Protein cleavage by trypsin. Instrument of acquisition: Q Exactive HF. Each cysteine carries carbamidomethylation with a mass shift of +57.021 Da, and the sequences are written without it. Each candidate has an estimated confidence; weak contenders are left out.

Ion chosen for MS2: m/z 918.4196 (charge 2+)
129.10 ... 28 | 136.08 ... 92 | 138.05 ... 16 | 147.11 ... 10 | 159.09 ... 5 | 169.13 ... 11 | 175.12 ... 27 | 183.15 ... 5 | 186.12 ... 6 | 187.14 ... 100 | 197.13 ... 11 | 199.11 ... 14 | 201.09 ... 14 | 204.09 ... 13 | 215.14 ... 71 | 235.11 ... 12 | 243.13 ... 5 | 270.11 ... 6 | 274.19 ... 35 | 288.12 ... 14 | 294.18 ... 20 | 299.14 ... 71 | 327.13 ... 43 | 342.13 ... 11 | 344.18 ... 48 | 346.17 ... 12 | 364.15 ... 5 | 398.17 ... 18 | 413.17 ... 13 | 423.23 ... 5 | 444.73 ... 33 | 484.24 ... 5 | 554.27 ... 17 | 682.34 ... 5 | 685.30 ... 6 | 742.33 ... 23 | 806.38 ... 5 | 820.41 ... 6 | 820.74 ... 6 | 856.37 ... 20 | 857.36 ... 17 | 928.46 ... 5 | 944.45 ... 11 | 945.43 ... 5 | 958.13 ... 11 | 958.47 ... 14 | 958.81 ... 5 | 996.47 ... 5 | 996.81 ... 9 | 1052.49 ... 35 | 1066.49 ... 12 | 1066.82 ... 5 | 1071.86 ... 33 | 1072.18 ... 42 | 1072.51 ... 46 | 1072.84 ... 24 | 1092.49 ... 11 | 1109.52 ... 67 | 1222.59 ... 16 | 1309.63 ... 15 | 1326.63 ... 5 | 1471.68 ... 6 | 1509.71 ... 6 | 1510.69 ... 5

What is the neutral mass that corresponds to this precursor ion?
Applying (m/z − 1.00728) × 2 yields 1834.825 Da.

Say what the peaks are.
129.10 (y1-H2O) | 136.08 (imm. Y) | 147.11 (y1) | 270.11 (internal-AES-H2O) | 288.12 (internal-AES) | 294.18 (y2) | 299.14 (a2) | 327.13 (b2) | 398.17 (b3) | 423.23 (y3) | 554.27 (y4) | 685.30 (y5) | 742.33 (y6) | 856.37 (y7) | 1052.49 (y9) | 1092.49 (y10-NH3) | 1109.52 (y10) | 1222.59 (y11) | 1309.63 (y12) | 1509.71 (y14)

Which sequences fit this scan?
YYAESLGPVNGMMEFK (prob. 99%)

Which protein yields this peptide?
Cadherin (DPMN_007529, A0A9D4MXI7), residues 2514 to 2529.

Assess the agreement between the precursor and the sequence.
Compared with the calculated m/z (918.4208), the error amounts to -1.3 ppm.